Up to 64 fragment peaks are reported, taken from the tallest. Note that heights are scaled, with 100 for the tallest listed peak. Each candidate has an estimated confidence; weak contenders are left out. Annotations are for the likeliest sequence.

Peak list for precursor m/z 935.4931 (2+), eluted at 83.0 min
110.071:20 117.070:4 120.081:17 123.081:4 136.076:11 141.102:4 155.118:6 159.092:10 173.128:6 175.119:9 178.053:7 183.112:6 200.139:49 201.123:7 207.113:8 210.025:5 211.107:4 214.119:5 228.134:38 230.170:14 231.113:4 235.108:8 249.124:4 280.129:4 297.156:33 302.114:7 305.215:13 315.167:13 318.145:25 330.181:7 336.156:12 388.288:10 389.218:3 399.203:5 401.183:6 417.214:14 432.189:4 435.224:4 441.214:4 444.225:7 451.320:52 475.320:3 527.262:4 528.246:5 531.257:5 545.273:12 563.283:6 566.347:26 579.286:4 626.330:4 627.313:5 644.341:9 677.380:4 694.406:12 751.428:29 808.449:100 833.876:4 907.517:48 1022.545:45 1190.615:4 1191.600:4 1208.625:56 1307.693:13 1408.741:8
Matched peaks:
- y(1), 451.32
- y(2), 566.35
- y(3), 694.41
- y(4), 751.43
- y(5), 808.45
- y(6), 907.52
- y(7), 1022.55
- y(8), 1208.63
- y(9), 1307.69
- y(10), 1408.74
- b(2), 228.13
- b(3), 315.17
- b(5), 563.28
- y(3)-NH3, 677.38
- y(8)-H2O, 1190.62
- y(8)-NH3, 1191.60
- b(2)-NH3, 211.11
- b(3)-H2O, 297.16
- b(4)-H2O, 444.23
- b(5)-H2O, 545.27
- b(6)-H2O, 644.34
- a(2), 200.14
- int IS-CO, 173.13
- int IS-H2O, 183.11
- int IS, 201.12
- int SF-CO, 207.11
- int VGG, 214.12
- int FT-H2O, 231.11
- int SF, 235.11
- int FT, 249.12
- int WD, 302.11
- int SFT-H2O, 318.15
- int SFT, 336.16
- int VWD, 401.18
- int SFTV, 435.22
- F immonium, 120.08
- W immonium, 159.09
- tag ion, 305.22
Potential peptides:
1) NISFTVWDVGGQDK[TMTpro]: probable
Modifications: a TMTpro tag on K14
Formula: C78[13C]7H129N19[15N]2O26
Error: +6.6 ppm
Explained intensity: 81%
Bonds covered: 12 of 13
Precursor neutral mass: 1868.972 Da
Stretches of unproven order: N1-I2

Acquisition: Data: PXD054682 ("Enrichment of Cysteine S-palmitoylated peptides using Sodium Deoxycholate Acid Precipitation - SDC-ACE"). The study covers Acyrthosiphon pisum and Mus musculus. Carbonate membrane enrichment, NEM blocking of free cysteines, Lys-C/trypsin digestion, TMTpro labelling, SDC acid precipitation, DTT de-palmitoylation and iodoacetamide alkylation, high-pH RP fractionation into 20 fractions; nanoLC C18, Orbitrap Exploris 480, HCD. Sample details: material: tissue membrane protein fraction (pooled TMT mix of six tissues); tmt channels: kidney, heart, brain, liver, brown adipose tissue, white adipose tissue (2 replicates each), tissue mixture; extract: SDC-ACE enriched de-palmitoylated peptides; method: TMTpro labelling, high pH RP fractionation, Orbitrap Exploris 480, HCD; fraction: high pH fraction 04. The digest was prepared with trypsin. The data were collected using HCD fragmentation.